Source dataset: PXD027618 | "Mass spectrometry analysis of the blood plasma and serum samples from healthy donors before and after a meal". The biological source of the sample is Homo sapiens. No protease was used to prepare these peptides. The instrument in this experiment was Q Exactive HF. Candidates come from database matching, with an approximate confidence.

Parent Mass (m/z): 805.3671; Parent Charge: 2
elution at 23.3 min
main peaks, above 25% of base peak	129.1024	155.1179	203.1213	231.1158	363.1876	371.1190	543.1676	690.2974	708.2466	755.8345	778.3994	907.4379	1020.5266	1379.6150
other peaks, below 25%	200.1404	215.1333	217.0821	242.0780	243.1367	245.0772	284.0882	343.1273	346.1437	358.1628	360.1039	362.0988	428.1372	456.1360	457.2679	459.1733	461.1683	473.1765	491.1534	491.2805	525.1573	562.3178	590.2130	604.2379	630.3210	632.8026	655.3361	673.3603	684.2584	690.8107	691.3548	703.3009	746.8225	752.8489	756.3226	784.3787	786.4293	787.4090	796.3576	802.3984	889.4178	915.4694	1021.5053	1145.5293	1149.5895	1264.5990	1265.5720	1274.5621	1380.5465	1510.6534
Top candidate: VMDDEIESEAKKES
Assignment confidence: 99%
Elemental formula: C65H108N16O29S
Calculated monoisotopic mass: 1608.7189 Da
Precursor mass error: +0.5 ppm
Explained intensity: 60%
Bonds covered: 12 of 13
Precursor neutral mass: 1608.720 Da
Peak identities:
200.1404: int AK
203.1213: a2
217.0821: y2-H2O
231.1158: b2
243.1367: int EI
245.0772: int DE
346.1437: b3
358.1628: int DEI
360.1039: int DDE
362.0988: int MDD
363.1876: y3
461.1683: b4
491.2805: y4
562.3178: y5
590.2130: b5
632.8026: y11++
673.3603: y6-H2O
690.2974: y12++
690.8107: y12++ iso1
691.3548: y6
703.3009: b6
746.8225: y13-H2O++
752.8489: b13++
755.8345: y13++
778.3994: y7
796.3576: precursor-H2O++
889.4178: y8-H2O
907.4379: y8
1020.5266: y9
1149.5895: y10
1264.5990: y11
1379.6150: y12
1510.6534: y13